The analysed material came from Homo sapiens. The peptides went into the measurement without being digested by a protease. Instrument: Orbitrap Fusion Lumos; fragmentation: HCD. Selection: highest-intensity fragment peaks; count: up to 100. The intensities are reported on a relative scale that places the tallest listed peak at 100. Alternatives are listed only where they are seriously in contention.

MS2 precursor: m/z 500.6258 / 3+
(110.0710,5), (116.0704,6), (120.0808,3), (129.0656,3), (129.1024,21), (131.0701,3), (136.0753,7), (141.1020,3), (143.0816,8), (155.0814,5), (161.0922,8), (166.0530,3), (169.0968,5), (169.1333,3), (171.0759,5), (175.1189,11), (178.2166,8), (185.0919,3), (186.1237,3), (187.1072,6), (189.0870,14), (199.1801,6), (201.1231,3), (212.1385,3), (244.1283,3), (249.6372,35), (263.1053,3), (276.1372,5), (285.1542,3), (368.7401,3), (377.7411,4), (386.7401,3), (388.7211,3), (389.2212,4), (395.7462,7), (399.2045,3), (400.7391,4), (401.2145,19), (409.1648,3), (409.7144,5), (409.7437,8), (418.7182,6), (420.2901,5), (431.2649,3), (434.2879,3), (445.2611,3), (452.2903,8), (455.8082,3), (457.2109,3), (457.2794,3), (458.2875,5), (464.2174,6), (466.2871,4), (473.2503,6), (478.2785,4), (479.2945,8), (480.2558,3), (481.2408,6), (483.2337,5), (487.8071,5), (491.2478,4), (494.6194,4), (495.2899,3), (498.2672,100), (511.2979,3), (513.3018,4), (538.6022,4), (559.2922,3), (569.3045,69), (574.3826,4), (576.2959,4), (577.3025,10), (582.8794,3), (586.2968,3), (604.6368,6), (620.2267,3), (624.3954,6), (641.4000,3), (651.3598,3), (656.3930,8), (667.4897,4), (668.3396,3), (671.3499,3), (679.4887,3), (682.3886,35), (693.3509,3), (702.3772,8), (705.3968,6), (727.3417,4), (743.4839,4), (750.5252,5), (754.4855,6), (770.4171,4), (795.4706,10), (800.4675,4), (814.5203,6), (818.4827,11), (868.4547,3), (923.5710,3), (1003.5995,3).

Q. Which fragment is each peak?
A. 175.1189 [y1] | 401.2145 [y3] | 498.2672 [y4] | 249.6372 [y4++] | 569.3045 [y5] | 285.1542 [y5++] | 682.3886 [y6] | 795.4706 [y7] | 923.5710 [y8] | 582.8794 [y10++] | 656.3930 [y11++] | 189.0870 [b2] | 464.2174 [b4] | 577.3025 [b5] | 705.3968 [b6] | 818.4827 [b7] | 409.7437 [b7++] | 466.2871 [b8++] | 480.2558 [y4-H2O] | 481.2408 [y4-NH3] | 624.3954 [y11-CH4SO++] | 171.0759 [b2-H2O] | 513.3018 [b5-CH4SO] | 559.2922 [b5-H2O] | 641.4000 [b6-CH4SO] | 754.4855 [b7-CH4SO] | 800.4675 [b7-H2O] | 400.7391 [b7-H2O++] | 457.2794 [b8-H2O++] | 161.0922 [a2] | 479.2945 [parent-CH4SO+++] | 494.6194 [parent-H2O+++] | 141.1020 [AP-CO internal] | 169.0968 [AP internal] | 276.1372 [M(ox)K internal] | 389.2212 [M(ox)KI internal]

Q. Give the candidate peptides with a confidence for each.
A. STM(ox)KIKIIAPPER (very high)

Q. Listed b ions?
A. b2, b4, b5, b6, b7 and b8.